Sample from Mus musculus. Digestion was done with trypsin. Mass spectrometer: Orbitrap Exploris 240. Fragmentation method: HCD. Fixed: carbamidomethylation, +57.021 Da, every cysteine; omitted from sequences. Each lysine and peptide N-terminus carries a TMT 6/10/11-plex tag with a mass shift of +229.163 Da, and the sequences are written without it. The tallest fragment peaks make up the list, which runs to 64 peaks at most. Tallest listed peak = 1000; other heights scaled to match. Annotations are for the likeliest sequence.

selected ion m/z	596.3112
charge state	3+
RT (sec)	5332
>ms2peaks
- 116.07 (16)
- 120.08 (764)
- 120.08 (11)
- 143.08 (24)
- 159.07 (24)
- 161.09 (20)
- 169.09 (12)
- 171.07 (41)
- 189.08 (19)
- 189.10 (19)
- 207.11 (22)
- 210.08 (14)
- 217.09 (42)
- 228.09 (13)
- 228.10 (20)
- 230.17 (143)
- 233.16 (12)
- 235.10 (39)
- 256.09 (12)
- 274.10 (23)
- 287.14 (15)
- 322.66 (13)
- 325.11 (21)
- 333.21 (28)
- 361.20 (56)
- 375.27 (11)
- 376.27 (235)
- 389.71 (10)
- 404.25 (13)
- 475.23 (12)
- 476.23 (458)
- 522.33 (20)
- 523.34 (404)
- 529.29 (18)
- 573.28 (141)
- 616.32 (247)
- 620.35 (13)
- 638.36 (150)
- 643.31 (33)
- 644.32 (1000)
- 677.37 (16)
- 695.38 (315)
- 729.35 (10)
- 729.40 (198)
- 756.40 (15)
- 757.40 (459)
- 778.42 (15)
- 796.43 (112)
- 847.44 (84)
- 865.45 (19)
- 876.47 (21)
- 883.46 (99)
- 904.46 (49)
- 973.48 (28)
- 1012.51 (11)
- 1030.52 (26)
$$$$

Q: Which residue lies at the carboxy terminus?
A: Lysine (K)

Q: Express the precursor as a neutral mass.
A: Result 1785.912 Da; calc: (m/z − 1.00728) × 3.

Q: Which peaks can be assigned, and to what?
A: y1 +K at 376.27, y2 +F at 523.34, y3 +D at 638.36, y4 +G at 695.38, y5 +T at 796.43, y6 +S at 883.46, y7 +F at 1030.52, b1 +M at 361.20, b2 +D at 476.23, b3 +P at 573.28, b4 +A at 644.32, b5 +I at 757.40, b6 +F at 904.46, y3-H2O at 620.35, y4-H2O at 677.37, y5-H2O at 778.42, y5-H2O++ at 389.71, y6-H2O at 865.45, y7-H2O at 1012.51, b7-H2O at 973.48, a1 at 333.21, a4 at 616.32, a5 at 729.40, a6 at 876.47, internal-TG at 159.07, internal-ST-CO at 161.09, internal-PA at 169.09, internal-ST-H2O at 171.07, internal-ST at 189.08, internal-FS-CO at 207.11, internal-FS-H2O at 217.09, internal-FS at 235.10, internal-TGD-H2O at 256.09, internal-TGD at 274.10, F immonium at 120.08, intact tag at 230.17

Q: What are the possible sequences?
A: MDPAIFSTGDFK
Match confidence: 99%
Lower-ranked matches: -